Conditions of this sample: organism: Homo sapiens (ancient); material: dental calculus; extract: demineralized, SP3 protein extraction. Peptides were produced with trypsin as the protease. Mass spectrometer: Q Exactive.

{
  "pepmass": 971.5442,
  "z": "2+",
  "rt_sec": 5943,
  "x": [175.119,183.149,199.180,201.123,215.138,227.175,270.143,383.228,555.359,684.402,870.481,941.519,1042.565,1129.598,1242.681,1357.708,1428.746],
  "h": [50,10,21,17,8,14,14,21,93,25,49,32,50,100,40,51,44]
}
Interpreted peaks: 175.119 (y(1) +R); 555.359 (y(5)); 684.402 (y(6) +Q[Deamidated]); 870.481 (y(7) +W); 941.519 (y(8) +A); 1042.565 (y(9) +T); 1129.598 (y(10) +S); 1242.681 (y(11) +L); 1357.708 (y(12) +D); 1428.746 (y(13) +A); 227.175 (b(2) +LL); 383.228 (b(4)-H2O); 199.180 (a(2)); 201.123 (int. LS)
Matches:
- LLSSLADLSTAWQ[Deamidated]PAVLR	99%
Calculated mass: 1941.0571 Da | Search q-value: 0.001 | Order not shown by the fragments: S3-L5, P14-L17